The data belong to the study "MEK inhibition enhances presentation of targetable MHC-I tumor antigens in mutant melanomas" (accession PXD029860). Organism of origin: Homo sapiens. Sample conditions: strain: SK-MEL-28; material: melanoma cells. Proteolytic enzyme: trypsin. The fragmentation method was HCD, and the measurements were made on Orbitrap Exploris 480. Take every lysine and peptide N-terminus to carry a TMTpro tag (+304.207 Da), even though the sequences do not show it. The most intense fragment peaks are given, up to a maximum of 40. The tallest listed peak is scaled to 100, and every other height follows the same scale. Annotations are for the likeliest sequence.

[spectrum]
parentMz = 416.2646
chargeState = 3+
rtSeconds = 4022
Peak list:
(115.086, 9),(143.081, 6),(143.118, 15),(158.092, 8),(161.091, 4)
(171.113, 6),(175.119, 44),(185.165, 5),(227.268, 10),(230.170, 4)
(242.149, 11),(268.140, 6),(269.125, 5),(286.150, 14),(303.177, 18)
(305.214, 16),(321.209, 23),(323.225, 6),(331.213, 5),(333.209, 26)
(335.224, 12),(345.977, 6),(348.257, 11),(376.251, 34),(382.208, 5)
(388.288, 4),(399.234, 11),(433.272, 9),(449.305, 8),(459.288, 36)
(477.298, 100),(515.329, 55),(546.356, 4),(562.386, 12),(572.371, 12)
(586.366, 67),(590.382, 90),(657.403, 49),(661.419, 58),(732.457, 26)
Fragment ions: 175.119 y1+ +R, 303.177 y2+ +Q, 515.329 y4+ +VL, 586.366 y5+ +A, 657.403 y6+ +A, 376.251 b1+ +A, 477.298 b2+ +T, 590.382 b3+ +L, 661.419 b4+ +A, 732.457 b5+ +A, 158.092 y1-NH3+, 286.150 y2-NH3+, 399.234 y3-NH3+, 459.288 b2-H2O+, 572.371 b3-H2O+, 348.257 a1+, 449.305 a2+, 562.386 a3+, 115.086 int. AA-CO, 143.081 int. AA, 143.118 int. AV-CO, 171.113 int. AV, 242.149 int. LQ, 305.214 intact tag
Matches:
- ATLAAVLQR	confident, 99%
Molecular formula: C49[13C]7H100N14[15N]2O15; Organism: Homo sapiens; Precursor neutral mass: 1245.772 Da; Order not fixed by the main ion series: V6-L7